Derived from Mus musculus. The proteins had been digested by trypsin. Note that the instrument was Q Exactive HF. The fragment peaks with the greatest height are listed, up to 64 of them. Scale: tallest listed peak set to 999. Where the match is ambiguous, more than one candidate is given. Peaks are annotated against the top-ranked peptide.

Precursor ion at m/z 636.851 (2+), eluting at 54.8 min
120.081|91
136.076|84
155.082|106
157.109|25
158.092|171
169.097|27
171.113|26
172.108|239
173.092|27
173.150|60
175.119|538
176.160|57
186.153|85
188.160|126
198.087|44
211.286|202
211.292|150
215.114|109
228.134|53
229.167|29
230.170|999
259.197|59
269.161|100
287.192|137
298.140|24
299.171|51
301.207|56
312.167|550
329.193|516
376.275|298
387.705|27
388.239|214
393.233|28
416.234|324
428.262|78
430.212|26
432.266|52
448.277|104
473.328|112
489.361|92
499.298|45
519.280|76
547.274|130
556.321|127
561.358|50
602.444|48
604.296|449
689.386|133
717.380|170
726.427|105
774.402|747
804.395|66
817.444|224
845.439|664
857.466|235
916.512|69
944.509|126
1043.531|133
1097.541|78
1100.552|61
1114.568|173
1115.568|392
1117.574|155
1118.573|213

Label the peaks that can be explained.
mz,ion
230.170,cleaved tag
774.402,b6
845.439,b7
312.167,y3-NH3
175.119,y1
329.193,y3
604.296,b4
416.234,b2
857.466,y9
817.444,a7
388.239,a2
158.092,y1-NH3
717.380,b5
287.192,b1
689.386,a5
547.274,b3
556.321,y6
944.509,b8
215.114,y2-NH3
155.082,internal PG
726.427,y8
428.262,y4
519.280,a3
916.512,a8
259.197,a1
228.134,internal GLG
299.171,internal GLGA
499.298,y5
171.113,internal GL
157.109,y1-H2O

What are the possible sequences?
[TMT6plex]-GEMGLGAVPGR
Match probability: 0.99

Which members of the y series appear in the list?
y1, y3, y4, y5, y6, y8 and y9.

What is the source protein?
Putative hydroxypyruvate isomerase (Hyi, Q8R1F5), residues 72 to 82.

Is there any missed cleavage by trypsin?
No missed cleavages.